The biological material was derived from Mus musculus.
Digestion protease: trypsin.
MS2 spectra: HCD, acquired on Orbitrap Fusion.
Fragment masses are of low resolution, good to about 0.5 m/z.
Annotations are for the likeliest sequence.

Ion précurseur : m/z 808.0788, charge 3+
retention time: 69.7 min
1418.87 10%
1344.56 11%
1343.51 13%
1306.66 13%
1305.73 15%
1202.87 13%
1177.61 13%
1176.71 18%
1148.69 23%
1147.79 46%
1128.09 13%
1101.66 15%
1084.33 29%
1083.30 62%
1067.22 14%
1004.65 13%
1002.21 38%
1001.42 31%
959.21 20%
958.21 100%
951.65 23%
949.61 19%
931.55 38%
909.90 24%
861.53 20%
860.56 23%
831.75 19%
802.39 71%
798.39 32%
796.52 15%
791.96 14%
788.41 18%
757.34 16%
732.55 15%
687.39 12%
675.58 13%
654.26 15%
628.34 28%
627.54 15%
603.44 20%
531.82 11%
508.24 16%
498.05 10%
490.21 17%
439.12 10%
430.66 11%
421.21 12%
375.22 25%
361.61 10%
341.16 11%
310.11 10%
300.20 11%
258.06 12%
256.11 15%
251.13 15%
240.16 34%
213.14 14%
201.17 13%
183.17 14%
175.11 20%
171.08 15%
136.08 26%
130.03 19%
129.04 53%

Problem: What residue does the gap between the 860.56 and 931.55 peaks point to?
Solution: The gap equals 70.99 and corresponds to alanine (A), which has a residue mass of 71.04.

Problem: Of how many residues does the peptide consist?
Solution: Number of residues: 21.

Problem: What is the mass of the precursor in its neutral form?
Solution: M = (m/z − 1.00728) × 3 = 2421.215 Da.

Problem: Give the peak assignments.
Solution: 175.11 y1; 375.22 y3; 603.44 y5; 732.55 y6; 860.56 y7; 931.55 y8; 531.82 y9^2+; 1176.71 y10; 1305.73 y11; 1418.87 y12; 958.21 y17^2+; 1001.42 y18^2+; 1083.30 y19^2+; 1147.79 y20^2+; 258.06 b2; 421.21 b3; 508.24 b4; 1004.65 b9; 256.11 y2-H2O; 240.16 b2-H2O; 490.21 y4 or b4-H2O; 802.39 p-H2O^3+; 136.08 imm. Y; 1177.61 y10 M+1; 1306.66 y11 M+1

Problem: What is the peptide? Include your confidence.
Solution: KEYSPSALQLENMAKELDTVR
Conf.: 99%
Close rivals: none

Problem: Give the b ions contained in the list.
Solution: b2, b3, b4 and b9.

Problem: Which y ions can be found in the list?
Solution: y1, y3, y5, y6, y7, y8, y9, y10, y11, y12, y17, y18, y19 and y20.

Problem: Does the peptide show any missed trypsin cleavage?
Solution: The sequence shows 2: after K1 and K15.

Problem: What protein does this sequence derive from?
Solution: FYVE and coiled-coil domain-containing protein 1 (Fyco1, Q8VDC1), residues 326 to 346.